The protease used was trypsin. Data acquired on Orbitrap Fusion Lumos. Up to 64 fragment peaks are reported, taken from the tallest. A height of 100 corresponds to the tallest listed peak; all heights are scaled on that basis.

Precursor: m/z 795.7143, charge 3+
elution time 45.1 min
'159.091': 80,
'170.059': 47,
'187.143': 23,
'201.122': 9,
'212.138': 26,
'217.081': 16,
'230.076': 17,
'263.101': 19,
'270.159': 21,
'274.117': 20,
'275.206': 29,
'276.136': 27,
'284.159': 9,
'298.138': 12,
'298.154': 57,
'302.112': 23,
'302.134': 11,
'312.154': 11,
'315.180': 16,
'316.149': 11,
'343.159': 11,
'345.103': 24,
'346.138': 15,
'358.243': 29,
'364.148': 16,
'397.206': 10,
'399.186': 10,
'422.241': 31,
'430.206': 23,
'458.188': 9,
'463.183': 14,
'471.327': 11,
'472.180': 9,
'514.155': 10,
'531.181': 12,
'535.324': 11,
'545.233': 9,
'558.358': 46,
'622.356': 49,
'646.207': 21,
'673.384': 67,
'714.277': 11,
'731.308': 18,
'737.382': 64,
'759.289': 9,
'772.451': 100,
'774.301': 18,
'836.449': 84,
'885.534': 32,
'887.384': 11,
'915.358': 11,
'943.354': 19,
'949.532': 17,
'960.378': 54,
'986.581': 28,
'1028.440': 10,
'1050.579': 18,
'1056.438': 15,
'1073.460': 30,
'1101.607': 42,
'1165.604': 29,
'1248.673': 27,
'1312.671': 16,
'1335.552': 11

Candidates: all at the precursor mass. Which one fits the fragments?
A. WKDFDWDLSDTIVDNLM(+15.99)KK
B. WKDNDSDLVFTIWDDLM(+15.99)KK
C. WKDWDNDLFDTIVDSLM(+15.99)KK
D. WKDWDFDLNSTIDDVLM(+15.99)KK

Final answer: C, WKDWDNDLFDTIVDSLM(+15.99)KK. A count of matched b and y ions gives 5 for A, 7 for B, 16 for C and 7 for D.

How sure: 0.99
Peaks accounted for: y(7)-CH4SO+ 772.451, y(7)+ 836.449, imm W 159.091, y(6)-CH4SO+ 673.384, y(6)+ 737.382, b(2)-NH3+ 298.154, b(7)+ 960.378, y(5)+ 622.356, y(5)-CH4SO+ 558.358, y(10)-CH4SO+ 1101.607, y(8)-CH4SO+ 885.534, y(3)+ 422.241, b(8)+ 1073.460, y(3)-CH4SO+ 358.243, y(10)+ 1165.604, y(2)+ 275.206, y(9)-CH4SO+ 986.581, int M(+15.99)K 276.136, y(11)-CH4SO+ 1248.673, int DND 345.103, b(3)+ 430.206, int DW 302.112, int DW-CO 274.117, int FD 263.101, b(7)-NH3+ 943.354, y(9)+ 1050.579, b(5)+ 731.308, int DN 230.076, y(8)+ 949.532, int DT 217.081, y(11)+ 1312.671, int FDT 364.148, b(2)+ 315.180, int FDT-H2O 346.138, b(8)-NH3+ 1056.438, int DSLM(+15.99) 463.183, int DWDN 531.181, int DSL-H2O 298.138, int DSL 316.149, b(5)-NH3+ 714.277, y(4)+ 535.324, int VDS 302.134, int NDL 343.159, y(4)-CH4SO+ 471.327, b(10)+ 1335.552, int SL 201.122, int DNDL 458.188, int KDWD 545.233, b(7)-NH3++ 472.180